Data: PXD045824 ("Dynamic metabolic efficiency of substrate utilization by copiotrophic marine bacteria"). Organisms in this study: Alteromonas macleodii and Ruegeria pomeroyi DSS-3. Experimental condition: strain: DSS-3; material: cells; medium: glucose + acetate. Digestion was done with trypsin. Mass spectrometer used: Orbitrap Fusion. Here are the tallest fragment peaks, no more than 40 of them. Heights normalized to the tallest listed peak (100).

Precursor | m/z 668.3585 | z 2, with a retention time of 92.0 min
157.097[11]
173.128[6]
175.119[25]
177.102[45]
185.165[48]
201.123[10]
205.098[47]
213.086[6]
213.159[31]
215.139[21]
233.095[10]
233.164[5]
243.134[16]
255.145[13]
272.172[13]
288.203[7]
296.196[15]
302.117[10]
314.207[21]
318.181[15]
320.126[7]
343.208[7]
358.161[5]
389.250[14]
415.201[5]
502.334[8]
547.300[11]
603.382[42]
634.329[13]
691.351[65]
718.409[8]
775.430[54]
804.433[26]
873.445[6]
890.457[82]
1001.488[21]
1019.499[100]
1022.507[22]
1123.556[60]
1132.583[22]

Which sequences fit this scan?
{"IVTMSLGSGFAPR": "99%"}

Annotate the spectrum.
175.12	y1
272.17	y2
343.21	y3
547.30	y5
634.33	y6
691.35	y7
804.43	y8
1022.51	y10
1123.56	y11
213.16	b2
314.21	b3
255.15	y2-NH3
296.20	b3-H2O
185.17	a2
302.12	int(TMS-H2O)
320.13	int(TMS)
Apparently also in the isolation window: GFIEDGDTLTLR/2 at m/z 668.84, with b2 205.10, y2 288.20, b3 318.18, y3 389.25, y4 502.33, y5 603.38, y6 718.41, y7 775.43, y8 890.46, y9 1019.50, y10 1132.58